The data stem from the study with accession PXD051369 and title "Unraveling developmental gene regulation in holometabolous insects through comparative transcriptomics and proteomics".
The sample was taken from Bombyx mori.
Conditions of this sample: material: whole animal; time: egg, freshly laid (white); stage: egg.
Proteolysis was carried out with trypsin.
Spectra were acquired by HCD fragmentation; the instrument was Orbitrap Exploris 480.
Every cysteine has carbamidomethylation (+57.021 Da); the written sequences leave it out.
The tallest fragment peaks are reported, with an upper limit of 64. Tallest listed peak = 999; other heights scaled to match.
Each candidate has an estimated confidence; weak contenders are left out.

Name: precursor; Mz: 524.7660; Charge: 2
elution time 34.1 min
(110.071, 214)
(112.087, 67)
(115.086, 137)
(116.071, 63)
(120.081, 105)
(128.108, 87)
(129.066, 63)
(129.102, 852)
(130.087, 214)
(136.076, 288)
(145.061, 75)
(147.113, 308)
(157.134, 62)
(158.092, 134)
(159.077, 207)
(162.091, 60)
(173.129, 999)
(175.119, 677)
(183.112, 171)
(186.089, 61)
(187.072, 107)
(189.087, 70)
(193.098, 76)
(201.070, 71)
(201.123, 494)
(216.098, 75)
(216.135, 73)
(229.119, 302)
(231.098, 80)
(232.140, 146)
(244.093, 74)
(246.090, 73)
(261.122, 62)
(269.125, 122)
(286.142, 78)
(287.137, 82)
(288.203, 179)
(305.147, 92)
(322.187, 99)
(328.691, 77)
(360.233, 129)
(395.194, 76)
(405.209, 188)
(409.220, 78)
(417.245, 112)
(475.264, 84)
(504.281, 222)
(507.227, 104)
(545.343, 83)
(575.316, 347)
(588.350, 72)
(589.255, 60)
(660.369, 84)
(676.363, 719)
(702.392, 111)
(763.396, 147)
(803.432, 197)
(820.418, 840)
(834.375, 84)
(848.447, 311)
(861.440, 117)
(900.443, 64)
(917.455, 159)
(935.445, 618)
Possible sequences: {"LDGSTAVTER": 0.99}
Mods: none
Chemical formula: C42H73N13O18
Error: -2.1 ppm
Matched intensity: 40%
Backbone bonds with an ion: 8 of 9
From protein: SWI/SNF-related matrix-associated actin-dependent regulator of chromatin subfamily A containing DEAD/H box 1 homolog (A0A8R2GBT2)
Residues: 748-757
Observed mass: 1047.517 Da
Annotated peaks: 112.087 is immonium R-NH3; 158.092 is y1-NH3; 175.119 is y1; 201.123 is a2; 229.119 is b2; 286.142 is b3; 287.137 is y2-NH3; 405.209 is y3; 504.281 is y4; 575.316 is y5; 676.363 is y6; 763.396 is y7; 820.418 is y8; 935.445 is y9